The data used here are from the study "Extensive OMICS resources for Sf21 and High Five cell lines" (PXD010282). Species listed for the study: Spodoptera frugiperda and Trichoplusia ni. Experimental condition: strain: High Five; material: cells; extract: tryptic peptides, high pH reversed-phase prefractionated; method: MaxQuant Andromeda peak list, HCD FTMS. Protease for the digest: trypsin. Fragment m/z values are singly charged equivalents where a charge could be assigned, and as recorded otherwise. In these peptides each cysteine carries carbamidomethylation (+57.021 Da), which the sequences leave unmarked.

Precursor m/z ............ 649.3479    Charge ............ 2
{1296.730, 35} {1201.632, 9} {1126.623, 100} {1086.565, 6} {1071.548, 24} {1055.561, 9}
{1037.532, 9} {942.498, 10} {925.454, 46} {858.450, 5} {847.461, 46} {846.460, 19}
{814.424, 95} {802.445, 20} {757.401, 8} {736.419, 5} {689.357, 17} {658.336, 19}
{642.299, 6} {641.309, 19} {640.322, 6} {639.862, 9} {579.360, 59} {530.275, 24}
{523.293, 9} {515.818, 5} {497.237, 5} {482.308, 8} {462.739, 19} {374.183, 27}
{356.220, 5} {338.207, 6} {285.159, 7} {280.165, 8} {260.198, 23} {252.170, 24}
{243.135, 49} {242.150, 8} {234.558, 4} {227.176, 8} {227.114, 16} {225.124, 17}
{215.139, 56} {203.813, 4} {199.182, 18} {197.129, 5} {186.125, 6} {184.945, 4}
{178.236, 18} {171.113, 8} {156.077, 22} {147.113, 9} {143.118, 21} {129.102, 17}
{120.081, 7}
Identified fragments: [(156.077, "y1 +H"), (227.114, "y2 +A"), (374.183, "y3 +F"), (530.275, "y5 +GV"), (658.336, "y6 +Q"), (757.401, "y7 +V"), (814.424, "y8 +G"), (1055.561, "y10 +LQ"), (243.135, "b2 +EL"), (356.220, "b3 +L"), (641.309, "y6-NH3"), (925.454, "y9-NH3"), (225.124, "b2-H2O"), (338.207, "b3-H2O"), (523.293, "b5-H2O"), (215.139, "a2"), (199.182, "internal-LL-CO"), (227.176, "internal-LL"), (242.150, "internal-LQ"), (285.159, "internal-QGV"), (120.081, "imm F")]
Top hit: ELLQGVQGVFAH (near certain)
PTMs: none | Calculated monoisotopic mass: 1296.6826 Da | Matched intensity: 45% | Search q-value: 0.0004 | From protein: Dynactin subunit 2 isoform X1 (LOC113502115, A0A7E5WGN2) | Protein's organism: Trichoplusia ni | Residues whose order the peaks leave open: E1-L2, G8-V9